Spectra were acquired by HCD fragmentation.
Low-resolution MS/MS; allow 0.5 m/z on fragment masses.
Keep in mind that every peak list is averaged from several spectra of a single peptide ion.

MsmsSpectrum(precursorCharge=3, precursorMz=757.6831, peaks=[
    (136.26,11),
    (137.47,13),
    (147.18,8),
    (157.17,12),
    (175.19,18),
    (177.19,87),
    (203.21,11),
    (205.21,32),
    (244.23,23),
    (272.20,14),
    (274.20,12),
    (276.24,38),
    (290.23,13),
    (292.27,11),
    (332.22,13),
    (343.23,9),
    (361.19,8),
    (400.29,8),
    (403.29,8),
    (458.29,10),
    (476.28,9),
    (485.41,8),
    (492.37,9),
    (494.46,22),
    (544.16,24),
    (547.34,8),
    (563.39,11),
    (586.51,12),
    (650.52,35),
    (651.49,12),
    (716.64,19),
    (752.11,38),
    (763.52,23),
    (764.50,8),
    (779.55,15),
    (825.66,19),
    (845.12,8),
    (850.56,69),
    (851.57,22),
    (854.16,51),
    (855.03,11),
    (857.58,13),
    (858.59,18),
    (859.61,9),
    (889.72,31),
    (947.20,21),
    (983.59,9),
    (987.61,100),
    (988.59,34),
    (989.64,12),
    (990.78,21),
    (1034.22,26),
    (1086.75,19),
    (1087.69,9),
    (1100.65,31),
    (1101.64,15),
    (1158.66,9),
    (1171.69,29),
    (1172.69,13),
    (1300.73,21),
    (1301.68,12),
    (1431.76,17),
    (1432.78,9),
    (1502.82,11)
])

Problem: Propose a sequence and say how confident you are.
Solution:
  GFSSDAGFAMEAIHSLSASETR (99%)

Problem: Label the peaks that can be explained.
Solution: 175.19 [y1], 276.24 [y2], 203.21 [y3 2+], 492.37 [y4], 563.39 [y5], 650.52 [y6], 763.52 [y7], 850.56 [y8], 987.61 [y9], 1100.65 [y10], 1171.69 [y11], 1300.73 [y12], 1431.76 [y13], 716.64 [y13 2+], 1502.82 [y14], 825.66 [y15 2+], 854.16 [y16 2+], 889.72 [y17 2+], 947.20 [y18 2+], 990.78 [y19 2+], 1034.22 [y20 2+], 205.21 [b2], 292.27 [b3], 157.17 [y1-H2O], 845.12 [y16-H2O 2+], 274.20 [b3-H2O], 361.19 [b4-H2O], 476.28 [b5-H2O], 547.34 [b6-H2O], 177.19 [a2], 494.46 [y9 2+ or b5], 586.51 [b12 2+ or y11 2+], 651.49 [y6 M+1], 764.50 [y7 M+1], 851.57 [y8 M+1], 988.59 [y9 M+1], 1101.64 [y10 M+1], 1172.69 [y11 M+1], 1301.68 [y12 M+1], 1432.78 [y13 M+1]

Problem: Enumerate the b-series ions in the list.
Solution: b2 and b3.

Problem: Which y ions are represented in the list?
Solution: y1, y2, y3, y4, y5, y6, y7, y8, y9, y10, y11, y12, y13, y14, y15, y16, y17, y18, y19 and y20.